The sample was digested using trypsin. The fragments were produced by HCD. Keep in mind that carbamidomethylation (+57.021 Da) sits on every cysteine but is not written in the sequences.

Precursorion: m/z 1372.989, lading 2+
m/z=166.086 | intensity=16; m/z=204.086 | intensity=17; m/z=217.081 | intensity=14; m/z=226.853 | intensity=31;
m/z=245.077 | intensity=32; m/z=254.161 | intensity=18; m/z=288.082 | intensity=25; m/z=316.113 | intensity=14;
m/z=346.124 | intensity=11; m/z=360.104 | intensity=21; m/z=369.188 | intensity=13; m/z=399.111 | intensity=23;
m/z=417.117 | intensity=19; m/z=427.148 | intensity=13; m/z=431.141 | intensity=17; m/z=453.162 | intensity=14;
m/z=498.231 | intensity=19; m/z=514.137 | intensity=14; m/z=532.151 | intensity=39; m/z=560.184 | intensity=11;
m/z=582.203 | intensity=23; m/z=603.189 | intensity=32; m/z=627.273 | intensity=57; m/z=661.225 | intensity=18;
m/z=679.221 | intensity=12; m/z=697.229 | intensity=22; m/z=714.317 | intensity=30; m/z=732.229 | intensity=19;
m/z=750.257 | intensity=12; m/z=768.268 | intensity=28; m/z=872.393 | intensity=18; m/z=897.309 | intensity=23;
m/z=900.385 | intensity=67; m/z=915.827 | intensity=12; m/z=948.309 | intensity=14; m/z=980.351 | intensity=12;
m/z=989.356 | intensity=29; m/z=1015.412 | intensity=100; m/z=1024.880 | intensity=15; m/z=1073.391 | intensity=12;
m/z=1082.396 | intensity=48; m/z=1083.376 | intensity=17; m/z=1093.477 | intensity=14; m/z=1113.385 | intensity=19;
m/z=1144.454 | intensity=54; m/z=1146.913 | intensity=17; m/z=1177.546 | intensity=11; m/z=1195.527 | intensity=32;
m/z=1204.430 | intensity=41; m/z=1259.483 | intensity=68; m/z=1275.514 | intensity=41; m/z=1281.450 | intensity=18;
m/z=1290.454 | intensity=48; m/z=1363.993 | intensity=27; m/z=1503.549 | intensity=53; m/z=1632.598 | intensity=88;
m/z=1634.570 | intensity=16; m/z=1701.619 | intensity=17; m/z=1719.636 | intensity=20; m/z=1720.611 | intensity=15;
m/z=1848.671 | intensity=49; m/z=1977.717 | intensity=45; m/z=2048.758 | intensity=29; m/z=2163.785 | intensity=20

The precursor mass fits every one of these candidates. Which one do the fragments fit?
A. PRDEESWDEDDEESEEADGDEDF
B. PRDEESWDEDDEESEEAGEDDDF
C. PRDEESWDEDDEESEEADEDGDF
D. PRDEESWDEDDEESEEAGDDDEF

PRDEESWDEDDEESEEADEDGDF, choice C.

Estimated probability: 99%
Fragment ions:
166.086 → y1 +F
453.162 → y4 +DGD
582.203 → y5 +E
697.229 → y6 +D
768.268 → y7 +A
897.309 → y8 +E
1113.385 → y10 +SE
254.161 → b2 +PR
369.188 → b3 +D
498.231 → b4 +E
627.273 → b5 +E
900.385 → b7 +SW
1015.412 → b8 +D
1144.454 → b9 +E
1259.483 → b10 +D
1503.549 → b12 +DE
1632.598 → b13 +E
1719.636 → b14 +S
1848.671 → b15 +E
1977.717 → b16 +E
989.356 → b16++
2048.758 → b17 +A
1024.880 → b17++
2163.785 → b18 +D
1082.396 → b18++
1146.913 → b19++ +E
1204.430 → b20++ +D
1290.454 → b22++ +GD
679.221 → y6-H2O
750.257 → y7-H2O
1701.619 → b14-H2O
915.827 → b15-H2O++
980.351 → b16-H2O++
1073.391 → b18-H2O++
1281.450 → b22-H2O++
872.393 → a7
1363.993 → parent-H2O++
217.081 → internal ES
245.077 → internal DE
288.082 → internal DGD
316.113 → internal EAD
346.124 → internal EES
360.104 → internal DED
431.141 → internal ADED